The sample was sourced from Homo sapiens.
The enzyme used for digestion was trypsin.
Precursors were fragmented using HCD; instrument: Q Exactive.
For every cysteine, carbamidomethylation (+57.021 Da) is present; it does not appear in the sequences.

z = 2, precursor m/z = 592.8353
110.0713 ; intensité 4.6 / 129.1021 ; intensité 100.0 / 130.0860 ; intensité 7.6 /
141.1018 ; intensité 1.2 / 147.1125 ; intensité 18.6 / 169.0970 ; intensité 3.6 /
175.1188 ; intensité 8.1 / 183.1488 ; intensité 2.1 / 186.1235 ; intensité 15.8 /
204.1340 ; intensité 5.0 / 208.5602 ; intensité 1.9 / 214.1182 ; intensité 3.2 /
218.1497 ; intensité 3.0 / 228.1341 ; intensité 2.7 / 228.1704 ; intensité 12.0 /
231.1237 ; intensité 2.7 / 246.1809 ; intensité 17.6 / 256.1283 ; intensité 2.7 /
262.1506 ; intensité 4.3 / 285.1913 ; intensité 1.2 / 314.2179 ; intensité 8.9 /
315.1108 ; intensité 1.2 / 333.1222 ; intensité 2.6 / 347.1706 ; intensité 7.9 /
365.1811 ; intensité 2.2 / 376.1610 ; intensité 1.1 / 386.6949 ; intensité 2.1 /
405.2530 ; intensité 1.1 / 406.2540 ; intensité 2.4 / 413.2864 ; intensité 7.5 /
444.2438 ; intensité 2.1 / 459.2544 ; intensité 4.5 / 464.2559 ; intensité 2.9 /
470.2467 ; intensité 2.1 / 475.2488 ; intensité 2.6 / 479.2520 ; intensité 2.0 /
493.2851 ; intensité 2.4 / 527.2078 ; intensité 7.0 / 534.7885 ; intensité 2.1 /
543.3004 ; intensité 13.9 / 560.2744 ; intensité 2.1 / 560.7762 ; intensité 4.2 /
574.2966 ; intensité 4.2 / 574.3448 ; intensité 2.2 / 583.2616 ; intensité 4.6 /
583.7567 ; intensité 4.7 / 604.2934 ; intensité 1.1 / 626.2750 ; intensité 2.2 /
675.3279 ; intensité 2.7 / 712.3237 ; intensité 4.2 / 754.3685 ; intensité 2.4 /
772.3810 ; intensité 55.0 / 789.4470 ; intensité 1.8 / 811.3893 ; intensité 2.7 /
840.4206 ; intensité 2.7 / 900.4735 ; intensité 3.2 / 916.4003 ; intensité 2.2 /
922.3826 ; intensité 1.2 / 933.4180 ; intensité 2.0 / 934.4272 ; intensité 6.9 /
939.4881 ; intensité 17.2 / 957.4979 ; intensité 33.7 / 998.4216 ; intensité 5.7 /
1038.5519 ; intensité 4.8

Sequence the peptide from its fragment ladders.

In neutral form, the 2+ precursor at m/z 592.8353 has a mass of 1183.656 Da.

Series: y; read from: C-terminus; start: water plus a proton (19.018):
y1 147.1125: +128.0947 = K
y2 246.1809: +99.0684 = V
y4 475.2488: +229.0679 = maybe D + N; order not shown
y5 604.2934: +129.0446 = E
y6 675.3279: +71.0345 = A
y7 772.3810: +97.0531 = P
y8 900.4735: +128.0925 = K
y9 957.4979: +57.0244 = G
From: last y ion; to: whole peptide (MH+); difference: 227.17 = maybe K + V; order not shown

Beginning at a proton (1.007), read the b ions from the N-terminus:
b2 228.1704: +227.1631 = maybe K + V; order not shown
b3 285.1913: +57.0209 = G
b4 413.2864: +128.0951 = K
b(n) 939.4881: +526.2017 = a gap, left open
b(n) 1038.5519: +99.0638 = V
Between the last b ion and the whole peptide (MH+ - H2O): 128.10 = K

Sequence with mass gaps: [227.1631 Da]GKPAE[229.0679 Da]VK.

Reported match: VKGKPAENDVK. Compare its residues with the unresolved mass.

227.1631: VK, 227.163 by calculation
229.0679: ND, 229.070 by calculation
Its calculated mass is 1183.656 Da, and the precursor gives 1183.656.

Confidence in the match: 99%
Peak annotations: 129.1021: y1-H2O, 130.0860: y1-NH3, 141.1018: int PA-CO, 147.1125: y1, 169.0970: int PA, 186.1235: int KG, 228.1704: b2, 246.1809: y2, 285.1913: b3, 314.2179: int KGK, 386.6949: y7 2+, 413.2864: b4, 470.2467: b9 2+, 475.2488: y4, 479.2520: y9 2+, 527.2078: int PAEND, 534.7885: y10-NH3 2+, 543.3004: y10 2+, 604.2934: y5, 626.2750: int PAENDV, 675.3279: y6, 754.3685: y7-H2O, 772.3810: y7, 900.4735: y8, 939.4881: b9, 957.4979: y9, 1038.5519: b10